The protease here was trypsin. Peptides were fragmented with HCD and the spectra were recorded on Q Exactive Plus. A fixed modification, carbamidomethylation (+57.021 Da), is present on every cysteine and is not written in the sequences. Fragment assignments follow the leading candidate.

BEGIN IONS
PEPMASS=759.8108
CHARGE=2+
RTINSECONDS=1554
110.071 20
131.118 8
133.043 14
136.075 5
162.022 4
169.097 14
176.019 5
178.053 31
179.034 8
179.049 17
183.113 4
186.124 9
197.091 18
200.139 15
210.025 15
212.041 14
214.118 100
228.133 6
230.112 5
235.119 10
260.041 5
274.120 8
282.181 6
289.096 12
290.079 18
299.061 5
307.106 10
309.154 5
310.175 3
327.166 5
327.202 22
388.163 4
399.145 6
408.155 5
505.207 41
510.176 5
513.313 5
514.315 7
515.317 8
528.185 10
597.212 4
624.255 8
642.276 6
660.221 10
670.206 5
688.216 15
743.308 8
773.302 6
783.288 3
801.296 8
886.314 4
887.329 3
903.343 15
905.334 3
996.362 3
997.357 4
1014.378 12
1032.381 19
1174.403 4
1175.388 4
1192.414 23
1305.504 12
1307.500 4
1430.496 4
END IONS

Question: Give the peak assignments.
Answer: 179.049 (y1 +C) | 307.106 (y2 +Q) | 408.155 (y3 +T) | 505.207 (y4 +P) | 642.276 (y5 +H) | 743.308 (y6 +T) | 903.343 (y7 +C) | 1032.381 (y8 +E) | 1192.414 (y9 +C) | 1305.504 (y10 +L) | 214.118 (b2 +VN) | 327.202 (b3 +L) | 289.096 (y2-H2O) | 290.079 (y2-NH3) | 624.255 (y5-H2O) | 886.314 (y7-NH3) | 1014.378 (y8-H2O) | 1174.403 (y9-H2O) | 1175.388 (y9-NH3) | 197.091 (b2-NH3) | 310.175 (b3-NH3) | 186.124 (a2) | 200.139 (int NL-CO) | 228.133 (int NL) | 230.112 (int TQ) | 235.119 (int HP) | 274.120 (int LC) | 309.154 (int PTQ-H2O) | 327.166 (int PTQ) | 388.163 (int NLC) | 399.145 (int CTH) | 528.185 (int ECTH) | 110.071 (imm(H)) | 133.043 (imm(C(cam)))

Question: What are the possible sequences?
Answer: VNLCECTHPTQC
How sure: very high, 99%
Runners-up: -

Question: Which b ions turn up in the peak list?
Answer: b2 and b3.